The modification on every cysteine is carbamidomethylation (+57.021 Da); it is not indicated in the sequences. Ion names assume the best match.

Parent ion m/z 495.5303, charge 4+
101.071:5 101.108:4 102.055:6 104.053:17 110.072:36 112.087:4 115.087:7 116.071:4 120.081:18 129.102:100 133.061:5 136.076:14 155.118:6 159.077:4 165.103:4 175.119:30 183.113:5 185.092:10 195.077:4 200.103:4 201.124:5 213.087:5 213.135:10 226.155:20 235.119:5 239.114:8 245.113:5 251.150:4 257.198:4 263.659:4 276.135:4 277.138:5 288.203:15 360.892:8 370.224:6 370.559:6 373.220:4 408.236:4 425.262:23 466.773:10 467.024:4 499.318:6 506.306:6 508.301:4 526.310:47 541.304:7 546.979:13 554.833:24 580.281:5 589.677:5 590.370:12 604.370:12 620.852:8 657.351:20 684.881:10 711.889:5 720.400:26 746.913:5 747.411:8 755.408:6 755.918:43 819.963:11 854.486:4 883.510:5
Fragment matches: 175.119 y_1; 288.203 y_2; 425.262 y_3; 213.135 y_3 2+; 526.310 y_4; 263.659 y_4 2+; 657.351 y_5; 620.852 y_10 2+; 684.881 y_11 2+; 720.400 y_12 2+; 755.918 y_13 2+; 819.963 y_14 2+; 546.979 y_14 3+; 589.677 y_15 3+; 466.773 y_16 4+; 213.087 b_2; 408.236 y_3-NH3; 508.301 y_4-H2O; 711.889 y_12-NH3 2+; 746.913 y_13-H2O 2+; 747.411 y_13-NH3 2+; 195.077 b_2-H2O; 185.092 a_2; 200.103 internal AQ; 226.155 internal PK; 239.114 internal TH; 251.150 internal HL; 257.198 internal KK; 101.071 imm Q; 101.108 imm K; 104.053 imm M; 110.072 imm H; 112.087 imm R-NH3; 467.024 y_16 4+ isotope
Interpretation: DPKKAAQIRSQVMTHLR
Match probability: 99%
Mods: none | Chemical formula: C84H147N29O24S | Calculated monoisotopic mass: 1978.0894 Da | Source protein: Amyloid-beta precursor protein (APP, P05067) | Neutral mass: 1978.092 Da | Stretches of unproven order: I8-V12

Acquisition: Sample source (organism): Homo sapiens. Sample conditions: strain: EBV-transformed B-lymphoblastoid cell line; material: cells; medium: RPMI with 10% fetal calf serum; extract: HLA-DQ bound peptides, anti-DQ affinity purification and acid elution; method: nano-LC C18, Q Exactive data-dependent acquisition, positive mode. Fragmentation method: HCD.